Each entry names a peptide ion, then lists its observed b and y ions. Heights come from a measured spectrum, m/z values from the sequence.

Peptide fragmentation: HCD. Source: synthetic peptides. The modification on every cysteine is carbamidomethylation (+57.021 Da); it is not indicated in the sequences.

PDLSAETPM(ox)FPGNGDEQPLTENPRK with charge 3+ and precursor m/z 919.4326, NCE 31
    x=147.11, abundance=6, label=y1
    x=213.09, abundance=77, label=b2
    x=326.17, abundance=33, label=b3
    x=400.27, abundance=15, label=y3
    x=413.20, abundance=10, label=b4
    x=477.77, abundance=33, label=y8^2
    x=484.24, abundance=11, label=b5
    x=514.31, abundance=22, label=y4
    x=613.28, abundance=20, label=b6
    x=643.35, abundance=10, label=y5
    x=714.33, abundance=35, label=b7
    x=744.40, abundance=31, label=y6
    x=826.41, abundance=61, label=y15^2
    x=857.48, abundance=16, label=y7
    x=899.94, abundance=16, label=y16^2
    x=954.54, abundance=100, label=y8
    x=1021.98, abundance=53, label=y18^2
    x=1072.51, abundance=12, label=y19^2
    x=1082.60, abundance=12, label=y9
    x=1105.49, abundance=16, label=b10
    x=1211.64, abundance=17, label=y10
    x=1383.69, abundance=11, label=y12
    x=1651.80, abundance=20, label=y15

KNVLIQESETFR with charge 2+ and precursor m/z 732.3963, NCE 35
    x=175.12, abundance=29, label=y1
    x=243.15, abundance=30, label=b2
    x=322.19, abundance=9, label=y2
    x=342.21, abundance=37, label=b3
    x=423.24, abundance=22, label=y3
    x=455.30, abundance=29, label=b4
    x=552.28, abundance=5, label=y4
    x=568.38, abundance=11, label=b5
    x=639.31, abundance=38, label=y5
    x=696.44, abundance=2, label=b6
    x=768.35, abundance=31, label=y6
    x=825.48, abundance=1, label=b7
    x=896.41, abundance=90, label=y7
    x=912.51, abundance=1, label=b8
    x=1009.49, abundance=100, label=y8
    x=1122.58, abundance=78, label=y9
    x=1221.65, abundance=38, label=y10
    x=1335.69, abundance=22, label=y11

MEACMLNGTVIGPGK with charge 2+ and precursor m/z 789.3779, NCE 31
    x=147.11, abundance=8, label=y1
    x=204.13, abundance=6, label=y2
    x=261.09, abundance=57, label=b2
    x=301.19, abundance=36, label=y3
    x=332.13, abundance=34, label=b3
    x=358.21, abundance=100, label=y4
    x=471.29, abundance=46, label=y5
    x=492.16, abundance=17, label=b4
    x=570.36, abundance=19, label=y6
    x=623.20, abundance=6, label=b5
    x=671.41, abundance=8, label=y7
    x=728.43, abundance=38, label=y8
    x=842.47, abundance=67, label=y9
    x=955.56, abundance=63, label=y10
    x=1086.60, abundance=39, label=y11
    x=1246.63, abundance=17, label=y12
    x=1317.67, abundance=18, label=y13

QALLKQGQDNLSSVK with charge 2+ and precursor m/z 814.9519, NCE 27
    x=147.11, abundance=22, label=y1
    x=200.10, abundance=27, label=b2
    x=246.18, abundance=14, label=y2
    x=313.19, abundance=75, label=b3
    x=333.21, abundance=18, label=y3
    x=420.25, abundance=31, label=y4
    x=426.27, abundance=35, label=b4
    x=533.33, abundance=4, label=y5
    x=554.37, abundance=10, label=b5
    x=602.32, abundance=31, label=y11^2
    x=647.37, abundance=42, label=y6
    x=658.86, abundance=37, label=y12^2
    x=682.42, abundance=23, label=b6
    x=715.40, abundance=42, label=y13^2
    x=741.90, abundance=4, label=b14^2
    x=750.92, abundance=16, label=y14^2
    x=762.40, abundance=14, label=y7
    x=890.46, abundance=13, label=y8
    x=947.48, abundance=100, label=y9
    x=982.53, abundance=12, label=b9
    x=1075.54, abundance=79, label=y10
    x=1203.63, abundance=63, label=y11
    x=1209.66, abundance=5, label=b11
    x=1316.72, abundance=27, label=y12
    x=1429.80, abundance=5, label=y13
    x=1482.79, abundance=4, label=b14

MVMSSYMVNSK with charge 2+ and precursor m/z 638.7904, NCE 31
    x=147.11, abundance=31, label=y1
    x=231.12, abundance=77, label=b2
    x=234.14, abundance=5, label=y2
    x=348.19, abundance=26, label=y3
    x=362.16, abundance=12, label=b3
    x=447.26, abundance=19, label=y4
    x=578.30, abundance=21, label=y5
    x=741.36, abundance=27, label=y6
    x=828.39, abundance=29, label=y7
    x=915.42, abundance=62, label=y8
    x=1046.46, abundance=100, label=y9
    x=1145.53, abundance=14, label=y10